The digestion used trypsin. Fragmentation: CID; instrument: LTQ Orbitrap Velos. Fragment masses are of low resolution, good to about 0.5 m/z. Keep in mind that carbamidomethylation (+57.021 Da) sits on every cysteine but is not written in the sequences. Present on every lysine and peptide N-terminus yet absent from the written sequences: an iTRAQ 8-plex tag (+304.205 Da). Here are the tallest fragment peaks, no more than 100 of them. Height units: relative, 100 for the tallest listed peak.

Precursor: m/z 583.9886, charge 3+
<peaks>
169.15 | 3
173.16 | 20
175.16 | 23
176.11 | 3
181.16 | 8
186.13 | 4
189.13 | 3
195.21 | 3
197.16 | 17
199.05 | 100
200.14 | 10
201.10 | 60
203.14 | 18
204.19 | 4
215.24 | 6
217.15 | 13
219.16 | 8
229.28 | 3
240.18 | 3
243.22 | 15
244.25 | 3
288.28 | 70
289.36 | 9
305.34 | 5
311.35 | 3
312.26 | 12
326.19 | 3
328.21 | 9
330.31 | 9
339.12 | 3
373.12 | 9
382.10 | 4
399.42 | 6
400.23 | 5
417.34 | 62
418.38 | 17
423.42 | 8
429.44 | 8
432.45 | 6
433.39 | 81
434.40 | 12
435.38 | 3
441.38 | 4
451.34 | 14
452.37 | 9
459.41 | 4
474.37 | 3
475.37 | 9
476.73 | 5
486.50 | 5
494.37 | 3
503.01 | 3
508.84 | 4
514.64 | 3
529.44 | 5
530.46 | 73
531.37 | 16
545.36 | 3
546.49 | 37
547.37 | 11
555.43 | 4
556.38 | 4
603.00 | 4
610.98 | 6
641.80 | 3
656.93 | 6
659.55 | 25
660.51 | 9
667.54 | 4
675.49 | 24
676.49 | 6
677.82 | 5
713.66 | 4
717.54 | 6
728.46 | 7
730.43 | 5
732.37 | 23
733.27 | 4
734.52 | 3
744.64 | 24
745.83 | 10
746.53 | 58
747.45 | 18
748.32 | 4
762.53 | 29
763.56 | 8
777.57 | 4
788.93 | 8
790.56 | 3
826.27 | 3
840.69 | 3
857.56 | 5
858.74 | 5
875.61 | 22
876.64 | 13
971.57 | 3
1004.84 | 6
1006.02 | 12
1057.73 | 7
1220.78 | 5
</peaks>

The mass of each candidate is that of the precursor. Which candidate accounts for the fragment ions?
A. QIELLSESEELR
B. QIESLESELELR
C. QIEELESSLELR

The answer is B. Ion types: b and y; matched: 11 for A, 16 for B and 10 for C.

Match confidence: firm, 99%
What each peak is: y1 175.16, y2 288.28, y5^2+ 330.31, y3-H2O 399.42, y3 417.34, y3 M+1 418.38, b1 433.39, b1 M+1 434.40, b6^2+ 503.01, y4 530.46, y4 M+1 531.37, b2 or b7^2+ 546.49, y10^2+ 603.00, b8^2+ 610.98, y5 or y11^2+ 659.55, b9^2+ 667.54, b3 675.49, b3 M+1 676.49, y6-H2O 728.46, b10^2+ 732.37, y6 746.53, y6 M+1 747.45, b4 762.53, b4 M+1 763.56, b5 or y7 875.61, b8 1220.78